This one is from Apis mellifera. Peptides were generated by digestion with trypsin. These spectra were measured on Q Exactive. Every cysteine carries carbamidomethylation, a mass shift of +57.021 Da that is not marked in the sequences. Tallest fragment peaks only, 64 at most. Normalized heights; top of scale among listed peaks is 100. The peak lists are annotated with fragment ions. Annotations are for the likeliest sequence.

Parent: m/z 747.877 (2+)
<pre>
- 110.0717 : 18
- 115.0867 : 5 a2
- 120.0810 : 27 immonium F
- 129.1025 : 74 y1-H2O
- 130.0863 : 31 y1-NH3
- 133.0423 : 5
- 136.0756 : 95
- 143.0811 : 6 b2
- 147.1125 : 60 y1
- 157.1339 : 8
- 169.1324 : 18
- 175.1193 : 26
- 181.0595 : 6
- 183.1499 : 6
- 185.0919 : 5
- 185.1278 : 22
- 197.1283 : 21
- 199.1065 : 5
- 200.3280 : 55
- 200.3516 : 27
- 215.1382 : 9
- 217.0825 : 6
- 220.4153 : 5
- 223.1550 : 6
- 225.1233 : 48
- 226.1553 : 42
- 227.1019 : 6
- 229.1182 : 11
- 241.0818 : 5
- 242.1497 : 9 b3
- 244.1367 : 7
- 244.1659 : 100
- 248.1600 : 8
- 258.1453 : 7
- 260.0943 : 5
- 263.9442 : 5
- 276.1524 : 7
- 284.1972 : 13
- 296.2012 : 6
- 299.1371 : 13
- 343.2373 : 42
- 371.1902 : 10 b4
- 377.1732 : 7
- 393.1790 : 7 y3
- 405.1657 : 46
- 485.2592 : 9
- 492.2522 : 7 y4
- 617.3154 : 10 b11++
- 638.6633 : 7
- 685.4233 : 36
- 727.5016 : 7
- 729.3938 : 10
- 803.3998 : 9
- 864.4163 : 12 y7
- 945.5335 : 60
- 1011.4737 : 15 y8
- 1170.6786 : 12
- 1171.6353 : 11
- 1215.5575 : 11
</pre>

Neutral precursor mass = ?
1493.739 Da, which is the difference m/z − 1.00728 multiplied by 2.

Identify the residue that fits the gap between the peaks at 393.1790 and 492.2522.
The separation is 99.0732, consistent with valine (V) at residue mass 99.0684.

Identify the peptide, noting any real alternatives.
{"AAVEIFKEDVMDK": "very strong"}

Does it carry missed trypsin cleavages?
1: after K7.